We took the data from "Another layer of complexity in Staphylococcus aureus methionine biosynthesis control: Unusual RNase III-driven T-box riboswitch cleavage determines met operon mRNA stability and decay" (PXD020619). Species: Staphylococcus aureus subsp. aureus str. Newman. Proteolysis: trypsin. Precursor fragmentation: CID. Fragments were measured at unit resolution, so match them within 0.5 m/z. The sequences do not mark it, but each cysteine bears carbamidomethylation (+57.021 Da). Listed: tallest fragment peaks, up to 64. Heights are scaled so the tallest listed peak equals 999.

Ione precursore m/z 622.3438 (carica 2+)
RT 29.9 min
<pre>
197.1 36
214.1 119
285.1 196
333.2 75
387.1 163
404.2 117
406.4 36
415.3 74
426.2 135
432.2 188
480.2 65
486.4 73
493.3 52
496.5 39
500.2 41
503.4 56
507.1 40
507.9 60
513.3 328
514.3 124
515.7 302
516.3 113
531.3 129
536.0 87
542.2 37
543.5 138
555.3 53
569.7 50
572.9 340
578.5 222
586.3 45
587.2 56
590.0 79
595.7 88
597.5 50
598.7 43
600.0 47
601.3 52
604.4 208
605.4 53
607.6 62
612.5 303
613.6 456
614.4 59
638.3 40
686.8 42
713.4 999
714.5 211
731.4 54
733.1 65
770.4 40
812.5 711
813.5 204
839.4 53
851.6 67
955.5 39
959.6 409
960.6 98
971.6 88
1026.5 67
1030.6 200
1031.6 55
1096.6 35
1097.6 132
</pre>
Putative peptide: VNAFVTVSHAAK 99%
Modifications: none
Bonds covered: 11 of 11
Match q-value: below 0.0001
Protein: Capsular polysaccharide biosynthesis protein CapI (capI, A0A0H3KA17)
Protein positions: 148-159
Residues the ladder does not order: none
Fragment annotation: y7 = 713.4 | y8 = 812.5 | prec-18^2 = 613.6 | y9 = 959.6 | y11^2 = 572.9 | y5 = 513.3 | y6 = 612.5 | y10^2 = 515.7 | y7 isotope = 714.5 | y8 isotope = 813.5 | y10 = 1030.6 | b3 = 285.1 | b4 = 432.2 | y4 = 426.2 | b11 = 1097.6 | b5 = 531.3 | b2 = 214.1 | a4 = 404.2 | y9 isotope = 960.6 | b4-17 = 415.3 | b10 = 1026.5 | y9^2 = 480.2 | a5 = 503.4 | y10 isotope = 1031.6 | b7 = 731.4 | b9 = 955.5 | b2-17 = 197.1